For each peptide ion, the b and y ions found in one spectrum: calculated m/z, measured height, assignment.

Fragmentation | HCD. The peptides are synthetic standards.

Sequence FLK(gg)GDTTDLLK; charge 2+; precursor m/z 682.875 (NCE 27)
147.113 0.110 = y1, 260.197 0.080 = y2, 261.160 0.130 = b2, 373.281 0.080 = y3, 488.308 0.030 = y4, 496.738 0.020 = b8++,
503.298 0.570 = b3, 552.798 1.000 = y9++, 560.319 0.030 = b4, 589.356 0.030 = y5, 609.340 0.320 = y10++, 675.346 0.030 = b5,
690.403 0.100 = y6, 776.394 0.010 = b6, 805.430 0.090 = y7, 862.452 0.990 = y8, 992.468 0.050 = b8, 1104.589 0.450 = y9,
1217.674 0.020 = y10, 1218.636 0.060 = b10

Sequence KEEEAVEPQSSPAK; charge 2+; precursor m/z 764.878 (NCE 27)
147.113 0.083 = y1, 258.145 0.083 = b2, 315.203 0.583 = y3, 387.187 0.083 = b3, 402.235 0.167 = y4, 516.230 0.083 = b4,
587.267 0.167 = b5, 686.336 0.333 = b6, 714.378 1.000 = y7, 815.378 0.667 = b7, 843.421 0.417 = y8, 942.489 0.250 = y9,
1013.526 0.250 = y10, 1040.490 0.083 = b9, 1142.569 0.167 = y11, 1214.554 0.250 = b11, 1271.611 0.250 = y12, 1382.643 0.083 = b13,
1400.654 0.333 = y13

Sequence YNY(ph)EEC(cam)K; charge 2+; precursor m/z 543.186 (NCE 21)
147.113 0.120 = y1, 278.114 0.480 = b2, 307.143 0.260 = y2, 436.186 0.100 = y3, 461.654 0.120 = y6++, 521.143 0.160 = b3,
565.229 0.190 = y4, 650.186 0.070 = b4, 779.228 0.140 = b5, 808.258 1.000 = y5, 922.301 0.510 = y6, 939.259 0.050 = b6

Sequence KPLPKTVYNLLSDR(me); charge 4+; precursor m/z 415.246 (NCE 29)
189.135 0.290 = y1, 196.100 0.010 = y3++, 226.155 0.090 = b2, 304.162 0.060 = y2, 339.239 0.170 = b3, 382.755 0.040 = b7++,
391.194 1.000 = y3, 464.287 0.040 = b8++, 504.278 0.350 = y4, 521.308 0.140 = b9++, 577.850 0.070 = b10++, 617.362 0.020 = y5,
764.503 0.020 = b7, 1041.609 0.030 = b9

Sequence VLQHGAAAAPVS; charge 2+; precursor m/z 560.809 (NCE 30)
106.050 0.020 = y1, 205.118 0.030 = y2, 302.171 0.530 = y3, 373.208 0.060 = y4, 374.709 0.070 = b8++, 410.227 0.210 = b9++,
458.754 0.200 = b10++, 478.277 0.030 = b4, 535.299 0.020 = b5, 606.336 0.060 = b6, 677.373 0.100 = b7, 748.410 0.270 = b8,
819.447 1.000 = b9, 1015.568 0.010 = b11

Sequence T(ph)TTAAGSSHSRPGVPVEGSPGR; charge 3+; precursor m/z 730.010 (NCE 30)
175.119 0.050 = y1, 283.069 0.040 = b2, 329.193 0.040 = y3, 384.117 0.020 = b3, 399.709 0.150 = y8++, 473.247 0.090 = y5,
526.280 0.020 = y11++, 602.289 0.160 = y6, 604.331 0.030 = y12++, 647.847 0.130 = y13++, 701.358 0.040 = y7, 716.376 0.130 = y14++,
759.892 0.190 = y15++, 798.410 0.290 = y8, 803.408 0.240 = y16++, 831.919 1.000 = y17++, 867.438 0.980 = y18++, 902.956 0.490 = y19++,
953.480 0.250 = y20++, 1004.004 0.090 = y21++, 1051.553 0.080 = y11

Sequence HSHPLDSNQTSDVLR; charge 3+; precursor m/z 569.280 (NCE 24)
175.119 0.080 = y1, 225.098 0.090 = b2, 230.109 0.020 = b4++, 286.651 0.150 = b5++, 288.203 0.070 = y2, 295.169 0.020 = y5++,
344.164 0.310 = b6++, 345.693 0.070 = y6++, 362.157 0.220 = b3, 387.271 0.120 = y3, 387.680 0.140 = b7++, 409.722 0.050 = y7++,
444.702 0.300 = b8++, 466.743 0.060 = y8++, 502.298 0.200 = y4, 508.731 0.790 = b9++, 510.259 0.020 = y9++, 559.255 0.350 = b10++,
567.773 0.020 = y10++, 572.294 0.100 = b5, 589.330 0.830 = y5, 602.771 0.030 = b11++, 660.284 0.070 = b12++, 672.841 0.250 = y12++,
687.321 0.130 = b6, 690.378 1.000 = y6, 709.818 0.040 = b13++, 741.371 0.010 = y13++, 766.360 0.030 = b14++, 774.353 0.070 = b7,
784.887 0.020 = y14++, 818.437 0.210 = y7, 888.396 0.150 = b8, 932.480 0.050 = y8, 1016.454 0.040 = b9, 1019.512 0.070 = y9,
1117.502 0.050 = b10, 1134.539 0.120 = y10

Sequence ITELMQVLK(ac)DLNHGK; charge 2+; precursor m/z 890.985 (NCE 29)
215.139 0.180 = b2, 344.182 0.990 = b3, 455.236 0.230 = y4, 457.266 0.190 = b4, 568.320 0.150 = y5, 683.347 0.230 = y6,
783.919 0.170 = y13++, 815.433 0.180 = b7, 853.453 0.630 = y7, 966.537 1.000 = y8, 1065.605 0.510 = y9, 1193.664 0.450 = y10,
1324.704 0.560 = y11

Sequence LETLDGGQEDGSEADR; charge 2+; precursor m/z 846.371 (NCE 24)
175.119 0.110 = y1, 243.134 0.460 = b2, 290.146 0.100 = y2, 344.182 0.540 = b3, 361.183 0.150 = y3, 457.266 0.090 = b4,
490.226 0.110 = y4, 560.729 0.010 = y11++, 572.293 0.290 = b5, 577.258 0.070 = y5, 618.242 0.110 = y12++, 629.314 0.040 = b6,
634.279 0.340 = y6, 674.784 0.230 = y13++, 686.336 0.040 = b7, 725.308 0.840 = y14++, 749.306 0.360 = y7, 789.829 0.110 = y15++,
814.394 0.080 = b8, 878.349 0.440 = y8, 943.437 0.070 = b9, 1006.407 0.190 = y9, 1058.464 0.070 = b10, 1063.429 0.320 = y10,
1115.485 0.010 = b11, 1120.450 0.910 = y11, 1202.517 0.020 = b12, 1235.477 1.000 = y12, 1331.560 0.030 = b13, 1348.561 0.210 = y13,
1402.597 0.020 = b14, 1449.609 0.240 = y14, 1517.624 0.020 = b15

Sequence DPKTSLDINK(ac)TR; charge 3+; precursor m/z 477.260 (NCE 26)
175.119 0.040 = y1, 213.087 0.020 = b2, 223.640 0.030 = y3++, 276.167 0.260 = y2, 280.661 0.080 = y4++, 321.676 0.040 = b6++,
337.203 0.080 = y5++, 341.182 0.040 = b3, 379.190 0.150 = b7++, 442.230 0.030 = b4, 446.272 0.360 = y3, 529.262 0.110 = b5,
545.299 0.060 = y9++, 560.315 1.000 = y4, 577.806 0.020 = b10++, 609.346 0.020 = y10++, 642.346 0.440 = b6, 673.399 0.170 = y5,
757.373 0.540 = b7, 788.426 0.110 = y6, 870.457 0.060 = b8, 984.500 0.020 = b9

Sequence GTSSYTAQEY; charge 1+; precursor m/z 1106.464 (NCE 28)
159.076 0.088 = b2, 182.081 0.825 = y1, 311.124 0.438 = y2, 333.140 0.088 = b4, 439.182 1.000 = y3, 496.204 0.281 = b5,
510.219 0.526 = y4, 597.251 0.702 = b6, 611.267 0.579 = y5, 668.289 0.772 = b7, 774.330 0.228 = y6, 796.347 0.631 = b8,
861.362 0.105 = y7, 925.390 0.895 = b9

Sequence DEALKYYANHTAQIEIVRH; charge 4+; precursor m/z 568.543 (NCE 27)
156.077 0.330 = y1, 206.127 0.032 = y3++, 245.077 0.309 = b2, 262.669 0.181 = y4++, 312.178 0.106 = y2, 316.114 0.234 = b3,
327.190 0.106 = y5++, 383.732 0.106 = y6++, 401.891 0.053 = y10+++, 411.246 0.553 = y3, 429.198 0.074 = b4, 439.906 0.021 = y11+++,
447.761 0.021 = y7++, 463.585 0.032 = y12+++, 483.280 0.064 = y8++, 502.572 0.096 = b13+++, 524.330 0.915 = y4, 533.804 0.106 = y9++,
557.293 0.064 = b5, 572.294 0.064 = y14+++, 583.281 0.032 = b15+++, 602.333 0.074 = y10++, 603.283 0.074 = b10++, 614.992 0.160 = y15+++,
652.687 0.128 = y16+++, 653.373 0.542 = y5, 653.807 0.096 = b11++, 659.355 0.053 = y11++, 676.366 0.298 = y17+++, 689.325 0.202 = b12++,
694.873 0.043 = y12++, 706.032 0.170 = b18+++, 720.356 0.043 = b6, 753.355 1.000 = b13++, 766.457 0.096 = y6, 776.405 0.043 = y13++,
809.897 0.340 = b14++, 857.937 0.085 = y14++, 874.418 0.223 = b15++, 883.420 0.032 = b7, 894.516 0.128 = y7, 930.960 0.032 = b16++,
1068.500 0.021 = b9

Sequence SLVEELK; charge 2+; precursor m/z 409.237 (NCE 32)
147.113 0.180 = y1, 201.123 0.420 = b2, 260.197 0.390 = y2, 300.192 0.010 = b3, 309.179 0.020 = y5++, 389.239 0.170 = y3,
518.282 0.390 = y4, 617.350 1.000 = y5, 730.435 0.040 = y6

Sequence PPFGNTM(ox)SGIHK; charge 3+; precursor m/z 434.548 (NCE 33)
147.113 0.280 = y1, 195.113 0.060 = b2, 271.158 0.060 = y5++, 284.172 0.610 = y2, 342.181 0.120 = b3, 344.676 0.070 = y6++,
395.200 0.330 = y7++, 397.256 0.070 = y3, 399.203 0.260 = b4, 454.277 0.310 = y4, 480.732 0.020 = y9++, 513.246 0.600 = b5,
541.309 1.000 = y5, 554.266 0.090 = y10++, 578.266 0.020 = b11++, 602.793 0.120 = y11++, 614.293 0.490 = b6, 688.345 0.160 = y6,
761.329 0.020 = b7, 789.392 0.050 = y7, 905.382 0.020 = b9, 960.457 0.120 = y9, 1018.466 0.030 = b10, 1107.525 0.030 = y10